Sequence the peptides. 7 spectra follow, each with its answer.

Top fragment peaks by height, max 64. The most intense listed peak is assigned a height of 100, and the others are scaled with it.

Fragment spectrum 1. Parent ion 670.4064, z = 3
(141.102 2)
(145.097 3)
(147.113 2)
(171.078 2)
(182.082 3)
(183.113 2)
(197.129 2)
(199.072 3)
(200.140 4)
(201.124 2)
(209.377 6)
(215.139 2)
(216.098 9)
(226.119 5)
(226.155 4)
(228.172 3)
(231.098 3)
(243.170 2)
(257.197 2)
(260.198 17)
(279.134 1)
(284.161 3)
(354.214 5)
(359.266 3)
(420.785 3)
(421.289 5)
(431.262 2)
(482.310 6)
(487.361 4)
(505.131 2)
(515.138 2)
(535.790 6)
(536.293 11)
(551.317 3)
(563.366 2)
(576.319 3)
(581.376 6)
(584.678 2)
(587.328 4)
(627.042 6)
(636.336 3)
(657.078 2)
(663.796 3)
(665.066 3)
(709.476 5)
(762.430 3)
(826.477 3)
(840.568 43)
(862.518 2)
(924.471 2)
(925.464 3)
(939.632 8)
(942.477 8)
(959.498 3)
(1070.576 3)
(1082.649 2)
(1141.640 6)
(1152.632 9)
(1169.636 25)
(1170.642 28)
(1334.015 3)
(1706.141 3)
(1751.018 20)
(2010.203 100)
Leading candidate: SGKRSAPGGGSKVPQKKVKL (fairly high, 90%)
Molecular formula: C87H157N29O25; Precursor mass error: +3.4 ppm; Intensity explained: 43%; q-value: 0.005; Precursor neutral mass: 2008.197 Da; Residues the ladder does not order: S1-A6, P7-S11, P14-K16, K19-L20
Fragment annotation:
(141.102 2) <none>
(145.097 3) <none>
(147.113 2) <none>
(171.078 2) <none>
(182.082 3) <none>
(183.113 2) <none>
(197.129 2) <none>
(199.072 3) <none>
(200.140 4) <none>
(201.124 2) <none>
(209.377 6) <none>
(215.139 2) <none>
(216.098 9) <none>
(226.119 5) <int(APG)>
(226.155 4) <none>
(228.172 3) <none>
(231.098 3) <none>
(243.170 2) <y2-NH3>
(257.197 2) <none>
(260.198 17) <y2>
(279.134 1) <none>
(284.161 3) <none>
(354.214 5) <int(PQK)>
(359.266 3) <y3>
(420.785 3) <y7^2>
(421.289 5) <none>
(431.262 2) <none>
(482.310 6) <int(PQKK)>
(487.361 4) <y4>
(505.131 2) <none>
(515.138 2) <none>
(535.790 6) <b12^2>
(536.293 11) <none>
(551.317 3) <none>
(563.366 2) <none>
(576.319 3) <b13-H2O^2>
(581.376 6) <int(PQKKV)>
(584.678 2) <none>
(587.328 4) <b6>
(627.042 6) <none>
(636.336 3) <none>
(657.078 2) <none>
(663.796 3) <none>
(665.066 3) <none>
(709.476 5) <int(PQKKVK)>
(762.430 3) <none>
(826.477 3) <none>
(840.568 43) <y7>
(862.518 2) <none>
(924.471 2) <b11-H2O>
(925.464 3) <none>
(939.632 8) <y8>
(942.477 8) <b11>
(959.498 3) <none>
(1070.576 3) <b12>
(1082.649 2) <none>
(1141.640 6) <a13>
(1152.632 9) <none>
(1169.636 25) <b13>
(1170.642 28) <b13 13C>
(1334.015 3) <none>
(1706.141 3) <none>
(1751.018 20) <none>
(2010.203 100) <none>

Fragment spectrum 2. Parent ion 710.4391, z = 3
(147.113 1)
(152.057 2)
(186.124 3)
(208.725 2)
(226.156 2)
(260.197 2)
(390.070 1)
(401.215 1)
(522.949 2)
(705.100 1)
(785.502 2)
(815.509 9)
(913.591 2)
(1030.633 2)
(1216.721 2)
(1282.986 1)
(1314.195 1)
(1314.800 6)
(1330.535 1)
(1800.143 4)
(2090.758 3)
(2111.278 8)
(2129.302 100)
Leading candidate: SGGKAKKKKWSKGKVRDKL (fairly high, 90%)
Molecular formula: C95H169N31O24; Precursor mass error: -0.1 ppm; Intensity explained: 82%; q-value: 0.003; Precursor neutral mass: 2128.295 Da; Residues the ladder does not order: S1-K4, S11-K12, G13-D17, K18-L19
Fragment annotation:
(147.113 1) <none>
(152.057 2) <none>
(186.124 3) <none>
(208.725 2) <none>
(226.156 2) <none>
(260.197 2) <y2>
(390.070 1) <none>
(401.215 1) <b5>
(522.949 2) <none>
(705.100 1) <none>
(785.502 2) <b8>
(815.509 9) <y7>
(913.591 2) <b9>
(1030.633 2) <y9>
(1216.721 2) <y10>
(1282.986 1) <none>
(1314.195 1) <none>
(1314.800 6) <b12>
(1330.535 1) <none>
(1800.143 4) <y15>
(2090.758 3) <none>
(2111.278 8) <none>
(2129.302 100) <precursor>

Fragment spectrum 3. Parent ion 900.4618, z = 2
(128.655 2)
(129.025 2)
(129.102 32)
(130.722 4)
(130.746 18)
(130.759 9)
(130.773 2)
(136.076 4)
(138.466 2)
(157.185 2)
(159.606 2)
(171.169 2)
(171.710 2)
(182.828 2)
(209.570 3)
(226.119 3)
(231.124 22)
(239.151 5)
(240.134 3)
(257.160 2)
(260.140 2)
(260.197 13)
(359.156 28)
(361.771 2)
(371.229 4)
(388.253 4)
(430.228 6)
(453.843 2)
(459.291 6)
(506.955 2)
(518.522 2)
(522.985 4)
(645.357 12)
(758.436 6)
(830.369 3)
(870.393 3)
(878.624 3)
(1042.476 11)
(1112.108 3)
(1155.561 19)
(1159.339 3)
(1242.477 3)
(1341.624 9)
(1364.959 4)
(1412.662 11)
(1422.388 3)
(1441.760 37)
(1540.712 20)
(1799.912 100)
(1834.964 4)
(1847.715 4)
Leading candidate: KDDPSQSANVLGEAQKL (fairly high, 90%)
Molecular formula: C75H126N22O29; Precursor mass error: +1.6 ppm; Intensity explained: 62%; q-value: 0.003; Precursor neutral mass: 1798.909 Da; Residues the ladder does not order: K1-D3, P4-V10, G12-E13, K16-L17
Fragment annotation:
(128.655 2) <none>
(129.025 2) <none>
(129.102 32) <none>
(130.722 4) <none>
(130.746 18) <none>
(130.759 9) <none>
(130.773 2) <none>
(136.076 4) <none>
(138.466 2) <none>
(157.185 2) <none>
(159.606 2) <none>
(171.169 2) <none>
(171.710 2) <none>
(182.828 2) <none>
(209.570 3) <none>
(226.119 3) <b2-H2O>
(231.124 22) <none>
(239.151 5) <none>
(240.134 3) <none>
(257.160 2) <none>
(260.140 2) <none>
(260.197 13) <y2>
(359.156 28) <b3>
(361.771 2) <none>
(371.229 4) <y3-NH3>
(388.253 4) <y3>
(430.228 6) <none>
(453.843 2) <none>
(459.291 6) <y4>
(506.955 2) <none>
(518.522 2) <none>
(522.985 4) <none>
(645.357 12) <y6>
(758.436 6) <y7>
(830.369 3) <none>
(870.393 3) <none>
(878.624 3) <none>
(1042.476 11) <b10>
(1112.108 3) <none>
(1155.561 19) <b11>
(1159.339 3) <none>
(1242.477 3) <none>
(1341.624 9) <b13>
(1364.959 4) <none>
(1412.662 11) <b14>
(1422.388 3) <none>
(1441.760 37) <y14>
(1540.712 20) <b15>
(1799.912 100) <precursor>
(1834.964 4) <none>
(1847.715 4) <none>

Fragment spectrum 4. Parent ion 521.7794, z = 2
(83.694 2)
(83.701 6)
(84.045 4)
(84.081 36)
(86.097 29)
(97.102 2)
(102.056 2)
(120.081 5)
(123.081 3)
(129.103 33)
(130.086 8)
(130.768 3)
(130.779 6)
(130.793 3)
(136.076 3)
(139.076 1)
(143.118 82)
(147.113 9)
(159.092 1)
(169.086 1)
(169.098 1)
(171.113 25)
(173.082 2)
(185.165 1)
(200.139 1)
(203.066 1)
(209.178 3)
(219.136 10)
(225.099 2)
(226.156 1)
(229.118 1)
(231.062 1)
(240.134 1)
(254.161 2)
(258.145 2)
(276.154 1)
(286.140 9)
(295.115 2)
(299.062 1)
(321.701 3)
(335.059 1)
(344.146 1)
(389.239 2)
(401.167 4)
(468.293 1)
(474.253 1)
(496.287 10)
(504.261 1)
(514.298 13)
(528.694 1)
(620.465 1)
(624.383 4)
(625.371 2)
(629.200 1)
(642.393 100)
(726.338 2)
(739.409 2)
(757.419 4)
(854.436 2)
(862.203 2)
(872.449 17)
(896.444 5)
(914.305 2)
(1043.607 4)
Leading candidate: GLDDPRLEK (high, 99%)
Molecular formula: C44H75N13O16; Precursor mass error: -1.2 ppm; Intensity explained: 81%; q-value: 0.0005; Precursor neutral mass: 1041.544 Da; Residues the ladder does not order: G1-L2, P5-R6
Fragment annotation:
(83.694 2) <none>
(83.701 6) <none>
(84.045 4) <immonium E-H2O>
(84.081 36) <immonium K-NH3>
(86.097 29) <immonium L/I>
(97.102 2) <none>
(102.056 2) <immonium E>
(120.081 5) <none>
(123.081 3) <none>
(129.103 33) <y1-H2O>
(130.086 8) <y1-NH3>
(130.768 3) <none>
(130.779 6) <none>
(130.793 3) <none>
(136.076 3) <none>
(139.076 1) <none>
(143.118 82) <a2>
(147.113 9) <y1>
(159.092 1) <none>
(169.086 1) <none>
(169.098 1) <none>
(171.113 25) <b2>
(173.082 2) <none>
(185.165 1) <none>
(200.139 1) <none>
(203.066 1) <int(DD-CO)>
(209.178 3) <none>
(219.136 10) <none>
(225.099 2) <none>
(226.156 1) <none>
(229.118 1) <int(LD)>
(231.062 1) <int(DD)>
(240.134 1) <none>
(254.161 2) <int(PR)>
(258.145 2) <a3>
(276.154 1) <y2>
(286.140 9) <b3>
(295.115 2) <none>
(299.062 1) <none>
(321.701 3) <y5^2>
(335.059 1) <none>
(344.146 1) <int(LDD)>
(389.239 2) <y3>
(401.167 4) <b4>
(468.293 1) <none>
(474.253 1) <none>
(496.287 10) <int(PRLE)>
(504.261 1) <none>
(514.298 13) <none>
(528.694 1) <none>
(620.465 1) <none>
(624.383 4) <y5-H2O>
(625.371 2) <y5-NH3>
(629.200 1) <none>
(642.393 100) <y5>
(726.338 2) <none>
(739.409 2) <y6-H2O>
(757.419 4) <y6>
(854.436 2) <y7-H2O>
(862.203 2) <none>
(872.449 17) <y7>
(896.444 5) <b8>
(914.305 2) <none>
(1043.607 4) <none>

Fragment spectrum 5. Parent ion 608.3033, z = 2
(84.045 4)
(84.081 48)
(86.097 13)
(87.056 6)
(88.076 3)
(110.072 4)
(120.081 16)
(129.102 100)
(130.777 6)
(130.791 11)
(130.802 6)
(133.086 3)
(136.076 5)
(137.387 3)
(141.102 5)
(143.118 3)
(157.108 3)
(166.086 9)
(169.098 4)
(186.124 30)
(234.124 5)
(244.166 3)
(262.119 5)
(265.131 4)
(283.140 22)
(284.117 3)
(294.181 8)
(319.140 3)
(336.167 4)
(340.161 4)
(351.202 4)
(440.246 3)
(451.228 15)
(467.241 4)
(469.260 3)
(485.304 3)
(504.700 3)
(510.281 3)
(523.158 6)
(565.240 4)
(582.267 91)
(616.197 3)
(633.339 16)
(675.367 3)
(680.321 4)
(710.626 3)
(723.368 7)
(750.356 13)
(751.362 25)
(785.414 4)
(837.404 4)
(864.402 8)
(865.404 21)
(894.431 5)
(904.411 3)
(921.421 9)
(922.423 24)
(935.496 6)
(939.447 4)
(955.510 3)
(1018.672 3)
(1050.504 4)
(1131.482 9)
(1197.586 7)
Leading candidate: EYSLDTRGKF (fairly high, 85%)
Molecular formula: C54H82N14O18; Precursor mass error: -0.9 ppm; Intensity explained: 25%; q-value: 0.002; Precursor neutral mass: 1214.592 Da; Residues the ladder does not order: E1-R7
Fragment annotation:
(84.045 4) <immonium E-H2O>
(84.081 48) <immonium K-NH3>
(86.097 13) <immonium L/I>
(87.056 6) <none>
(88.076 3) <none>
(110.072 4) <none>
(120.081 16) <immonium F>
(129.102 100) <none>
(130.777 6) <none>
(130.791 11) <none>
(130.802 6) <none>
(133.086 3) <none>
(136.076 5) <immonium Y>
(137.387 3) <none>
(141.102 5) <none>
(143.118 3) <none>
(157.108 3) <none>
(166.086 9) <y1>
(169.098 4) <none>
(186.124 30) <none>
(234.124 5) <none>
(244.166 3) <none>
(262.119 5) <none>
(265.131 4) <none>
(283.140 22) <none>
(284.117 3) <none>
(294.181 8) <y2>
(319.140 3) <none>
(336.167 4) <none>
(340.161 4) <none>
(351.202 4) <y3>
(440.246 3) <none>
(451.228 15) <none>
(467.241 4) <none>
(469.260 3) <none>
(485.304 3) <none>
(504.700 3) <none>
(510.281 3) <none>
(523.158 6) <none>
(565.240 4) <none>
(582.267 91) <none>
(616.197 3) <none>
(633.339 16) <none>
(675.367 3) <none>
(680.321 4) <none>
(710.626 3) <none>
(723.368 7) <none>
(750.356 13) <none>
(751.362 25) <none>
(785.414 4) <none>
(837.404 4) <a7>
(864.402 8) <none>
(865.404 21) <b7>
(894.431 5) <a8>
(904.411 3) <b8-H2O>
(921.421 9) <none>
(922.423 24) <b8>
(935.496 6) <none>
(939.447 4) <none>
(955.510 3) <none>
(1018.672 3) <none>
(1050.504 4) <none>
(1131.482 9) <none>
(1197.586 7) <none>

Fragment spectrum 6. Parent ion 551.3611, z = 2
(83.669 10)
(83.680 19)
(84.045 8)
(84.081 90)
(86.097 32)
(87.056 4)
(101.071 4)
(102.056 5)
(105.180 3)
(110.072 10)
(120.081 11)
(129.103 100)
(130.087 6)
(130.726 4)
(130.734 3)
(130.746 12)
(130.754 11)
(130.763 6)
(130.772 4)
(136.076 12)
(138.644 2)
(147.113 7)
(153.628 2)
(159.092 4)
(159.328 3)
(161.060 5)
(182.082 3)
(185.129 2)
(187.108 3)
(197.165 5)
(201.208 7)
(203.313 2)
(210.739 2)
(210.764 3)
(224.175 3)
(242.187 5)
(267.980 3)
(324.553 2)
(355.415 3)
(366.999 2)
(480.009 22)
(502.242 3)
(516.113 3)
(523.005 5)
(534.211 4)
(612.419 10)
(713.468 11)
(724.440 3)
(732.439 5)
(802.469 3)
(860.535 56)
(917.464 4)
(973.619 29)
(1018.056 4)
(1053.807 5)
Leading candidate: KLFTPRLVK (high, 99%)
Molecular formula: C53H92N14O11; Precursor mass error: +0.6 ppm; Intensity explained: 61%; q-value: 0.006; Precursor neutral mass: 1100.708 Da; Residues the ladder does not order: P5-V8
Fragment annotation:
(83.669 10) <none>
(83.680 19) <none>
(84.045 8) <none>
(84.081 90) <immonium K-NH3>
(86.097 32) <immonium L/I>
(87.056 4) <none>
(101.071 4) <none>
(102.056 5) <none>
(105.180 3) <none>
(110.072 10) <none>
(120.081 11) <immonium F>
(129.103 100) <y1-H2O>
(130.087 6) <y1-NH3>
(130.726 4) <none>
(130.734 3) <none>
(130.746 12) <none>
(130.754 11) <none>
(130.763 6) <none>
(130.772 4) <none>
(136.076 12) <none>
(138.644 2) <none>
(147.113 7) <y1>
(153.628 2) <none>
(159.092 4) <none>
(159.328 3) <none>
(161.060 5) <none>
(182.082 3) <none>
(185.129 2) <none>
(187.108 3) <none>
(197.165 5) <none>
(201.208 7) <none>
(203.313 2) <none>
(210.739 2) <none>
(210.764 3) <none>
(224.175 3) <b2-H2O>
(242.187 5) <b2>
(267.980 3) <none>
(324.553 2) <none>
(355.415 3) <none>
(366.999 2) <none>
(480.009 22) <none>
(502.242 3) <none>
(516.113 3) <none>
(523.005 5) <none>
(534.211 4) <none>
(612.419 10) <y5>
(713.468 11) <y6>
(724.440 3) <none>
(732.439 5) <none>
(802.469 3) <none>
(860.535 56) <y7>
(917.464 4) <none>
(973.619 29) <y8>
(1018.056 4) <none>
(1053.807 5) <none>

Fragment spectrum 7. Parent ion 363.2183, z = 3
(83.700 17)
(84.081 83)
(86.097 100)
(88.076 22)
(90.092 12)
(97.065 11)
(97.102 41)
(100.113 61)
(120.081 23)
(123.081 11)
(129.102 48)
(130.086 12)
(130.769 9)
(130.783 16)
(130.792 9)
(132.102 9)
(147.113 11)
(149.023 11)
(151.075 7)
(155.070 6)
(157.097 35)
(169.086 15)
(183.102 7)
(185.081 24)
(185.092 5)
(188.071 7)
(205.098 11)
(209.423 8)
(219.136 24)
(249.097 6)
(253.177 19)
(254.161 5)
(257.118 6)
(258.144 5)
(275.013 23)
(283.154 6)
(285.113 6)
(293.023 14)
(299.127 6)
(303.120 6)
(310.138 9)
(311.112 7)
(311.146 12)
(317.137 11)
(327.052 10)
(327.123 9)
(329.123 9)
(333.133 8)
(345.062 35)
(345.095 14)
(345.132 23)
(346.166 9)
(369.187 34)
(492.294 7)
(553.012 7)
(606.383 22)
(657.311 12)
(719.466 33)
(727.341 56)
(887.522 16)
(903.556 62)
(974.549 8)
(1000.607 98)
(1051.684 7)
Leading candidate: SPSRMIRKL (fairly high, 90%)
Molecular formula: C46H86N16O12S; Precursor mass error: -0.1 ppm; Intensity explained: 31%; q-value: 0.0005; Precursor neutral mass: 1086.633 Da; Residues the ladder does not order: S3-K8
Fragment annotation:
(83.700 17) <none>
(84.081 83) <immonium K-NH3>
(86.097 100) <immonium L/I>
(88.076 22) <none>
(90.092 12) <none>
(97.065 11) <none>
(97.102 41) <none>
(100.113 61) <none>
(120.081 23) <none>
(123.081 11) <none>
(129.102 48) <none>
(130.086 12) <none>
(130.769 9) <none>
(130.783 16) <none>
(130.792 9) <none>
(132.102 9) <y1>
(147.113 11) <none>
(149.023 11) <none>
(151.075 7) <none>
(155.070 6) <none>
(157.097 35) <a2>
(169.086 15) <none>
(183.102 7) <none>
(185.081 24) <none>
(185.092 5) <b2>
(188.071 7) <none>
(205.098 11) <none>
(209.423 8) <none>
(219.136 24) <none>
(249.097 6) <none>
(253.177 19) <none>
(254.161 5) <none>
(257.118 6) <none>
(258.144 5) <none>
(275.013 23) <none>
(283.154 6) <none>
(285.113 6) <none>
(293.023 14) <none>
(299.127 6) <none>
(303.120 6) <none>
(310.138 9) <none>
(311.112 7) <none>
(311.146 12) <none>
(317.137 11) <none>
(327.052 10) <none>
(327.123 9) <none>
(329.123 9) <none>
(333.133 8) <none>
(345.062 35) <none>
(345.095 14) <none>
(345.132 23) <none>
(346.166 9) <none>
(369.187 34) <none>
(492.294 7) <y8-NH3^2>
(553.012 7) <none>
(606.383 22) <none>
(657.311 12) <none>
(719.466 33) <none>
(727.341 56) <none>
(887.522 16) <none>
(903.556 62) <y7>
(974.549 8) <none>
(1000.607 98) <y8>
(1051.684 7) <none>

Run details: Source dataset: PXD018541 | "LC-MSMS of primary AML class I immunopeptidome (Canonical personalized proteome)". Sample: Homo sapiens. Prep note: protease digestion skipped. The measurements were made on Q Exactive HF.